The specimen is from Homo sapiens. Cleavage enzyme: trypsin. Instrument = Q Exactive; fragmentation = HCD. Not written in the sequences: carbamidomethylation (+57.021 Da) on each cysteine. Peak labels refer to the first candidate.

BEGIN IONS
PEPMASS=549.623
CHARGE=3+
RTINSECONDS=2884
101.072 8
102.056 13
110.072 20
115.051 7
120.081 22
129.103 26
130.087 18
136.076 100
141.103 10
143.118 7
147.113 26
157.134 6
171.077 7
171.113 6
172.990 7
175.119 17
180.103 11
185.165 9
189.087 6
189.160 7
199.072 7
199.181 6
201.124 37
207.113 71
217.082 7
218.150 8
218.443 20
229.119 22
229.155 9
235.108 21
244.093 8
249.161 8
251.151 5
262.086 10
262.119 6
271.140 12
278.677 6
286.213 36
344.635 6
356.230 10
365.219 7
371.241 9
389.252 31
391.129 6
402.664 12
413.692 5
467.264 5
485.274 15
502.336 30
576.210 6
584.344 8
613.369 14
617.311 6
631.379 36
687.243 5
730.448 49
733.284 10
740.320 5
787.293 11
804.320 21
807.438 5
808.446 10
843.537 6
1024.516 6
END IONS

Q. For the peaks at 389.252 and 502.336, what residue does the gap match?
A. Difference 113.084, in line with leucine or isoleucine (L/I) (residue mass 113.084).

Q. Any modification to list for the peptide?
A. Yes, report oxidation on M3 and a diglycine remnant of ubiquitin on K12.

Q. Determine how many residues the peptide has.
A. 13 residues in total.

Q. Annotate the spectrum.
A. y1 (147.113) | y2 (389.252) | y3 (502.336) | y4 (631.379) | y5 (730.448) | y6 (843.537) | b2 (229.119) | b6 (733.284) | b7 (804.320) | y1-H2O (129.103) | y1-NH3 (130.087) | y2-H2O (371.241) | y4-H2O (613.369) | b7-CH4SO (740.320) | b7-NH3 (787.293) | a2 (201.124) | int(EM[Oxidation]N) (391.129) | int(ELK[GG]-H2O) (467.264) | int(ELK[GG]) (485.274) | int(VELK[GG]) (584.344) | Imm-E (102.056)

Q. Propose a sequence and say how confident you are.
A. VEM[Oxidation]NENALVELK[GG]K 90%

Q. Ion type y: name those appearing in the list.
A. y1, y2, y3, y4, y5 and y6.

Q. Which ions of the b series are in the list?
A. b2, b6 and b7.